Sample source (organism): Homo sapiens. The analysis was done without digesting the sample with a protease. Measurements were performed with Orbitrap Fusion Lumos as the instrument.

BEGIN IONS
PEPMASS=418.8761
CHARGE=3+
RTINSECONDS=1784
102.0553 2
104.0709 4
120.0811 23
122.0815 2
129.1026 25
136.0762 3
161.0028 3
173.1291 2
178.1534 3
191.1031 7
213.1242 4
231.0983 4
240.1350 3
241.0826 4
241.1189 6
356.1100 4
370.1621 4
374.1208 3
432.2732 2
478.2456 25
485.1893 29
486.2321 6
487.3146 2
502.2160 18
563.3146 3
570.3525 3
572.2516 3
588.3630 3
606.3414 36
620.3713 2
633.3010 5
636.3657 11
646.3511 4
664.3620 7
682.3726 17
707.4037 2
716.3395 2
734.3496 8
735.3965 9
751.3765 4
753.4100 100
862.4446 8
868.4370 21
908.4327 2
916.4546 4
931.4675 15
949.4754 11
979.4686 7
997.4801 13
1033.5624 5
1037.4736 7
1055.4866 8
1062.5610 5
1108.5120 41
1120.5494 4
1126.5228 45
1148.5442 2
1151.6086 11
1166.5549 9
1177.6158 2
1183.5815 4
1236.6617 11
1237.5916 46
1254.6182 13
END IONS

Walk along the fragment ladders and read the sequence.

The precursor has m/z 418.8761 and charge 3+, which gives a neutral mass of 1253.606 Da.

y series from the C-terminal end, starting value H2O + H+ (19.018):
y2 191.1031: +172.0853 = possibly A + T (order not shown)
y4 478.2456: +287.1425 = possibly M + R, or T + W (order not shown)
y5 606.3414: +128.0958 = K
y6 753.4100: +147.0686 = F
y7 868.4370: +115.0270 = D
y8 997.4801: +129.0431 = E
y9 1126.5228: +129.0427 = E
Remainder from the last y ion to MH+: 128.09 = K

Sequence with mass gaps: KEEDFK{287.1425}{172.0853}.

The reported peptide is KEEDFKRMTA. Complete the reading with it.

287.1425 Da is RM, whose residues add up to 287.142.
172.0853 Da is TA, whose residues add up to 172.085.
The peptide's calculated mass is 1253.607 Da.

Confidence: high
Marked peaks: 102.0553 -> Imm-E; 120.0811 -> Imm-F; 191.1031 -> y2+; 240.1350 -> b2-H2O+; 241.1189 -> b2-NH3+; 356.1100 -> internal EED-H2O; 370.1621 -> b3-NH3+; 374.1208 -> internal EED; 432.2732 -> internal FKR; 478.2456 -> y4+; 485.1893 -> b4-NH3+; 502.2160 -> b4+; 563.3146 -> internal FKRM; 606.3414 -> y5+; 735.3965 -> y6-H2O+; 753.4100 -> y6+; 868.4370 -> y7+; 916.4546 -> b7-NH3+; 979.4686 -> y8-H2O+; 997.4801 -> y8+; 1108.5120 -> y9-H2O+; 1126.5228 -> y9+; 1148.5442 -> b9-NH3+; 1254.6182 -> parent+